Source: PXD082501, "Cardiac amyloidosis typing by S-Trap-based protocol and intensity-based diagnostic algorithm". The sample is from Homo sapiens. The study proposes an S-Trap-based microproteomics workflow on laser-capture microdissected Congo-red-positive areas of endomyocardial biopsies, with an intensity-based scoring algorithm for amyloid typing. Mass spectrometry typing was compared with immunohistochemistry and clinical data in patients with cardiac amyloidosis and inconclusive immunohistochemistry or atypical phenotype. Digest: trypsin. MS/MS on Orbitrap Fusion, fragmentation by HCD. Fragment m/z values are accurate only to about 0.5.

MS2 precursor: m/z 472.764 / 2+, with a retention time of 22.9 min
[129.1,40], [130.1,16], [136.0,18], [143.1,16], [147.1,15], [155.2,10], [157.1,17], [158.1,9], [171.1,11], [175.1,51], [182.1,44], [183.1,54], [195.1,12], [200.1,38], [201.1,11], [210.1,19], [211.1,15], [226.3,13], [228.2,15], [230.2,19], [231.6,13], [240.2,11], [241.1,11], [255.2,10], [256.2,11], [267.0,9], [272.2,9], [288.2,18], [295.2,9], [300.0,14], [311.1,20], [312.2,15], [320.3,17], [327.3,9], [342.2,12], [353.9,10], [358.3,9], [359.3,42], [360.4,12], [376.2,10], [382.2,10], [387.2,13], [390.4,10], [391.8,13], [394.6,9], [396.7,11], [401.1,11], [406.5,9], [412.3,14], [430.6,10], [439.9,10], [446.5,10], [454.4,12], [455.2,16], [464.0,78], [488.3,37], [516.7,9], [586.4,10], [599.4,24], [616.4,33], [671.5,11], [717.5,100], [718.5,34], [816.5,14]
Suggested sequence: QVTQEAIR
P(correct): 99%
Intensity explained: 44% | Backbone bonds with an ion: 7 of 7 | Protein's organism: Homo sapiens | Neutral mass: 943.513 Da | Residues whose order the peaks leave open: none
Fragment annotation: 175.1 (y(1)); 288.2 (y(2)); 359.3 (y(3)); 488.3 (y(4)); 616.4 (y(5)); 717.5 (y(6)); 816.5 (y(7)); 228.2 (b(2)); 586.4 (b(5)); 157.1 (y(1)-H2O); 599.4 (y(5)-NH3); 210.1 (b(2)-H2O); 200.1 (a(2)); 464.0 (precursor-H2O(2+)); 360.4 (y(3) 13C); 718.5 (y(6) 13C)